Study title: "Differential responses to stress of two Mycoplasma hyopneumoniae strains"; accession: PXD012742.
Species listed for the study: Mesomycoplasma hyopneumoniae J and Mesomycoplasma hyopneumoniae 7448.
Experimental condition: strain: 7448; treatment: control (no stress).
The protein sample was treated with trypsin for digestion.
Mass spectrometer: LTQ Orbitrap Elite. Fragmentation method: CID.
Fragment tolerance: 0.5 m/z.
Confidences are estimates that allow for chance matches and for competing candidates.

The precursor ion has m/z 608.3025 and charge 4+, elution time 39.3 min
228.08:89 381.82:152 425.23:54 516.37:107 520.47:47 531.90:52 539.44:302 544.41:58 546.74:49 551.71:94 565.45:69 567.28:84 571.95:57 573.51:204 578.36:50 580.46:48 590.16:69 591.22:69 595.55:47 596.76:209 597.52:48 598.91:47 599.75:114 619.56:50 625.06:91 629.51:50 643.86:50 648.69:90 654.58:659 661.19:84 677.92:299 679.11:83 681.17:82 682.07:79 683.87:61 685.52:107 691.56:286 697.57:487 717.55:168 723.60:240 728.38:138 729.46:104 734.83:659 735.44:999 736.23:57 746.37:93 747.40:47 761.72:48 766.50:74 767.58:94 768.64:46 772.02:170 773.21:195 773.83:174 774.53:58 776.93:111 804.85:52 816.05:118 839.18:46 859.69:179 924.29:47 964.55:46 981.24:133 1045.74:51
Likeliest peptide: LNLENESYIFDRSGYLFHGR
Confidence in the match: 99%
Mods: none | Calculated mass: 2429.1764 Da | Bonds covered: 12 of 19 | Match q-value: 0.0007 | Taxon: Mesomycoplasma hyopneumoniae | Neutral mass: 2429.181 Da | Residues the ladder does not order: N5-E6, F10-D11, R12-S13, G14-Y15, F17-R20
Fragment matches: 516.37 y4 | 629.51 y5 | 425.23 y7++ | 546.74 y9++ | 677.92 y11++ | 734.83 y12++ | 816.05 y13++ | 859.69 y14++ | 573.51 y14+++ | 981.24 y16++ | 654.58 y16+++ | 1045.74 y17++ | 697.57 y17+++ | 735.44 y18+++ | 773.21 y19+++ | 228.08 b2 | 567.28 b5-NH3